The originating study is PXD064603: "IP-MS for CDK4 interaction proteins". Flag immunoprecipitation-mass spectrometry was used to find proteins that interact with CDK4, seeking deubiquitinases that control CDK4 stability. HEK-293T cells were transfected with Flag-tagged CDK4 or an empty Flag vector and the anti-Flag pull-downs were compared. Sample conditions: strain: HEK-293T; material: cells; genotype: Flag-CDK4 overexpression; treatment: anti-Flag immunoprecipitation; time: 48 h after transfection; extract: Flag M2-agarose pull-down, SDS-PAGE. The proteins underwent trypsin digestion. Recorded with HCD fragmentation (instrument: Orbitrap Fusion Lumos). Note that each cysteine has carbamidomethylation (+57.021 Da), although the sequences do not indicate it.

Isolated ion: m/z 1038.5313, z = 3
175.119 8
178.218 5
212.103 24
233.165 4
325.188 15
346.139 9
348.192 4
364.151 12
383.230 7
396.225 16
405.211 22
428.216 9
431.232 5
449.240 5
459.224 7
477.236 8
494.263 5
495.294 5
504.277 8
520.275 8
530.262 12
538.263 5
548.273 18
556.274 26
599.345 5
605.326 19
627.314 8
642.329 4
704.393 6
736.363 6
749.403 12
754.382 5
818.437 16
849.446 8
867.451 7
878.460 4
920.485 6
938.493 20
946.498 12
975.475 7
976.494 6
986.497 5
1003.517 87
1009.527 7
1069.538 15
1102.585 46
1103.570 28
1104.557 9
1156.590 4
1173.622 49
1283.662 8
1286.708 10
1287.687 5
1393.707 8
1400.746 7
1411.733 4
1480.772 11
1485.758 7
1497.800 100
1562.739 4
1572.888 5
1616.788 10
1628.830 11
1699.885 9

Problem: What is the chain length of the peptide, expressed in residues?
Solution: Residue count: 30.

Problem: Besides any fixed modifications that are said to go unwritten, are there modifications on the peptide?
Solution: Nope.

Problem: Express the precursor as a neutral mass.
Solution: 3112.572 Da, the result of (m/z minus 1.00728) times 3.

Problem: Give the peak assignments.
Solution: 175.119 y1 +R, 405.211 y3 +TE, 504.277 y4 +V, 605.326 y5 +T, 704.393 y6 +V, 818.437 y7 +N, 946.498 y8 +Q, 1003.517 y9 +G, 1102.585 y10 +V, 1173.622 y11 +A, 1286.708 y12 +I, 1400.746 y13 +N, 1497.800 y14 +P, 749.403 y14^2+, 1628.830 y15 +M, 1699.885 y16 +A, 1283.662 y25^2+, 364.151 b3 +ESF, 477.236 b4 +L, 548.273 b5 +A, 975.475 b10, 1485.758 b15, 1616.788 b16 +M, 986.497 y9-NH3, 1156.590 y11-NH3, 1480.772 y14-NH3, 346.139 b3-H2O, 459.224 b4-H2O, 530.262 b5-H2O, 627.314 b6-H2O, 449.240 a4, 520.275 a5, 212.103 internal-PN, 325.188 internal-VQP, 348.192 internal-SFL, 383.230 internal-PTLA, 396.225 internal-PNIA, 428.216 internal-PSSGV, 495.294 internal-PNIAV, 556.274 internal-PSSGVQ

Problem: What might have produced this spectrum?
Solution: {"ESFLAPSSGVQPTLAMPNIAVGQNVTVTER": "strong, 90%"}

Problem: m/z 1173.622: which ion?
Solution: m/z 1173.622, ion y11, the last 11 residues (AVGQNVTVTER), charge 1+.

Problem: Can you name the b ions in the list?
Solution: b3, b4, b5, b10, b15 and b16.

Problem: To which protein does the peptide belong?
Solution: Desmoglein-2 (DSG2, Q14126), residues 1020 to 1049.

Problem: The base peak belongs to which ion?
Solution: Peak m/z 1497.800 -> y14: the last 14 residues (PNIAVGQNVTVTER), charge 1+.